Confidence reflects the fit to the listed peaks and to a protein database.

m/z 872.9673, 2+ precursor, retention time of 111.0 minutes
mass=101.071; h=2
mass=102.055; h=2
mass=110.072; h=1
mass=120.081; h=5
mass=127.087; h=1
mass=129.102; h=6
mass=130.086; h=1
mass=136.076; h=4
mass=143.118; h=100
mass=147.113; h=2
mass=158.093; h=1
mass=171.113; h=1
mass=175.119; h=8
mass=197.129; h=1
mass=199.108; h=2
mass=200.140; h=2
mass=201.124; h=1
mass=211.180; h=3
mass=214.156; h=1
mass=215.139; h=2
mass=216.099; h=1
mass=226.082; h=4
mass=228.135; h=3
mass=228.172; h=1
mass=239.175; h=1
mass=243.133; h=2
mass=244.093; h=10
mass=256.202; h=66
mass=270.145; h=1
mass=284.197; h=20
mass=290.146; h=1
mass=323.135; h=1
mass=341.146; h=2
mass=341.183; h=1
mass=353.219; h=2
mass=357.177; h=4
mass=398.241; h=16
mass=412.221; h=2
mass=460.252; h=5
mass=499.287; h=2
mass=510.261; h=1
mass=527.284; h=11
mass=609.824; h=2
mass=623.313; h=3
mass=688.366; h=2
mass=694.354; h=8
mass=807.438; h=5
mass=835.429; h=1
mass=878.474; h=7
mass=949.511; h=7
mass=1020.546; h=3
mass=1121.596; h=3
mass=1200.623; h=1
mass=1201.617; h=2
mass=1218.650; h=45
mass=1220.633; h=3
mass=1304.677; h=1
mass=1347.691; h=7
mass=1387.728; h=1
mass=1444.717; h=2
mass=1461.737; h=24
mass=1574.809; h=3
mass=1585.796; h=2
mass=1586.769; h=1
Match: (cam)-IINEPTAAAIAYGLDR, 0.85 / something unlisted, 0.15
PTMs: carbamidomethylation on the N-terminus
Monoisotopic mass: 1743.9155 Da
Share of listed intensity explained: 89%
Cleavages seen: 14 of 15
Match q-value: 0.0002
Precursor neutral mass: 1743.920 Da
Fragment assignments:
mass=101.071; h=2; annotation=unassigned
mass=102.055; h=2; annotation=imm E
mass=110.072; h=1; annotation=unassigned
mass=120.081; h=5; annotation=unassigned
mass=127.087; h=1; annotation=unassigned
mass=129.102; h=6; annotation=unassigned
mass=130.086; h=1; annotation=unassigned
mass=136.076; h=4; annotation=imm Y
mass=143.118; h=100; annotation=a1
mass=147.113; h=2; annotation=unassigned
mass=158.093; h=1; annotation=y1-17
mass=171.113; h=1; annotation=b1
mass=175.119; h=8; annotation=y1
mass=197.129; h=1; annotation=unassigned
mass=199.108; h=2; annotation=int. PT
mass=200.140; h=2; annotation=int. IN-28
mass=201.124; h=1; annotation=unassigned
mass=211.180; h=3; annotation=unassigned
mass=214.156; h=1; annotation=unassigned
mass=215.139; h=2; annotation=unassigned
mass=216.099; h=1; annotation=int. NE-28
mass=226.082; h=4; annotation=int. NE-18
mass=228.135; h=3; annotation=int. IN
mass=228.172; h=1; annotation=unassigned
mass=239.175; h=1; annotation=unassigned
mass=243.133; h=2; annotation=unassigned
mass=244.093; h=10; annotation=int. NE
mass=256.202; h=66; annotation=a2
mass=270.145; h=1; annotation=int. PTA
mass=284.197; h=20; annotation=b2
mass=290.146; h=1; annotation=y2
mass=323.135; h=1; annotation=int. NEP-18
mass=341.146; h=2; annotation=int. NEP
mass=341.183; h=1; annotation=int. PTAA
mass=353.219; h=2; annotation=unassigned
mass=357.177; h=4; annotation=int. INE
mass=398.241; h=16; annotation=b3
mass=412.221; h=2; annotation=int. PTAAA
mass=460.252; h=5; annotation=y4
mass=499.287; h=2; annotation=a4
mass=510.261; h=1; annotation=b4-17
mass=527.284; h=11; annotation=b4
mass=609.824; h=2; annotation=y12^2
mass=623.313; h=3; annotation=y5
mass=688.366; h=2; annotation=unassigned
mass=694.354; h=8; annotation=y6
mass=807.438; h=5; annotation=y7
mass=835.429; h=1; annotation=unassigned
mass=878.474; h=7; annotation=y8
mass=949.511; h=7; annotation=y9
mass=1020.546; h=3; annotation=y10
mass=1121.596; h=3; annotation=y11
mass=1200.623; h=1; annotation=unassigned
mass=1201.617; h=2; annotation=y12-17
mass=1218.650; h=45; annotation=y12
mass=1220.633; h=3; annotation=unassigned
mass=1304.677; h=1; annotation=unassigned
mass=1347.691; h=7; annotation=y13
mass=1387.728; h=1; annotation=unassigned
mass=1444.717; h=2; annotation=y14-17
mass=1461.737; h=24; annotation=y14
mass=1574.809; h=3; annotation=y15
mass=1585.796; h=2; annotation=unassigned
mass=1586.769; h=1; annotation=unassigned

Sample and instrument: Species: Homo sapiens. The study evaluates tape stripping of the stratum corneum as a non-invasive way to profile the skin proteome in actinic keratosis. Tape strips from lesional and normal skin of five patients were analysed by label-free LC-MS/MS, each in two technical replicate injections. Digested with trypsin. How were the spectra acquired? On Q Exactive, using HCD.